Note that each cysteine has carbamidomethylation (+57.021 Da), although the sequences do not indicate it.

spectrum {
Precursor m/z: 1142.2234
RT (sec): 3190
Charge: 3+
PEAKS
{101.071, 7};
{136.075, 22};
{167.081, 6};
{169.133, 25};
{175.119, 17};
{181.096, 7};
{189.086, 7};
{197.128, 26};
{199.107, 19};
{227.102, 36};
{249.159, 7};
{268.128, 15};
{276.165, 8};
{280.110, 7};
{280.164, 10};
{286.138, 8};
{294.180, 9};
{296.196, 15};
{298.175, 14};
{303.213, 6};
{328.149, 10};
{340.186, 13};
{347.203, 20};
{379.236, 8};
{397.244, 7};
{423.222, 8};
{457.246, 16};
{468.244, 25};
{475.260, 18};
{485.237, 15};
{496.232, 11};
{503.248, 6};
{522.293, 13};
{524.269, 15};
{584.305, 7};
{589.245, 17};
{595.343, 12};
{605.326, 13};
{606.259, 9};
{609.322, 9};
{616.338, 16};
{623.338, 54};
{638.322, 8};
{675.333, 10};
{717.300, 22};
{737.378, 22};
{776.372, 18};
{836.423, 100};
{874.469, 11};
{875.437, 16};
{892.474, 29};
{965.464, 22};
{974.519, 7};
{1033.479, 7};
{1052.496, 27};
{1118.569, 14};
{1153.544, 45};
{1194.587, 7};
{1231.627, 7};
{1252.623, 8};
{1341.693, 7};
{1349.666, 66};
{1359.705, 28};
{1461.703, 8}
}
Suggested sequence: TPEPVVPTAPELQPSTSTDQPVTSEPTYQATR, probability 90%
Chemical formula: C148H234N38O55
Explained intensity: 79%
Cleavages seen: 17 of 31
Measured neutral mass: 3423.648 Da
Interpreted peaks: 101.071 (Q immonium) | 136.075 (Y immonium) | 169.133 (internal PV-CO) | 175.119 (y1) | 181.096 (b2-H2O) | 189.086 (internal ST) | 197.128 (internal PV) | 199.107 (b2) | 227.102 (internal PE) | 268.128 (internal PST-H2O) | 276.165 (y2) | 280.164 (internal VPT-H2O) | 286.138 (internal PST) | 296.196 (internal PVV) | 298.175 (internal VPT) | 328.149 (b3) | 340.186 (internal PEL) | 347.203 (y3) | 397.244 (internal VVPT) | 423.222 (internal PEPV) | 457.246 (y4-H2O) | 468.244 (internal PELQ) | 475.260 (y4) | 522.293 (internal PEPVV) | 524.269 (b5) | 589.245 (internal PSTSTD) | 595.343 (a6) | 605.326 (b6-H2O) | 609.322 (internal PTAPEL) | 623.338 (b6) | 638.322 (y5) | 675.333 (y12^2) | 836.423 (y7) | 874.469 (b9-H2O) | 892.474 (b9) | 965.464 (y8) | 1033.479 (y19^2) | 1052.496 (y9) | 1118.569 (b11) | 1153.544 (y10) | 1341.693 (b13-H2O) | 1349.666 (y12) | 1359.705 (b13)

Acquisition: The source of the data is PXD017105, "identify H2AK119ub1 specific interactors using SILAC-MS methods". Taxonomy: Homo sapiens. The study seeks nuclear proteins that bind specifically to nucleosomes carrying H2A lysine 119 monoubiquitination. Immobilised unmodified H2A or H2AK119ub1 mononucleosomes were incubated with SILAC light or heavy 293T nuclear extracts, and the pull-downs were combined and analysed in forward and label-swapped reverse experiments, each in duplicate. Sample conditions: strain: HEK293T; material: nuclear extract pull-down; extract: mononucleosome pull-down, in-gel digest; bait: H2AK119ub1 mononucleosome and unmodified H2A mononucleosome mixed. The proteins had been digested by trypsin. Instrument used: Q Exactive. Fragmentation used: HCD.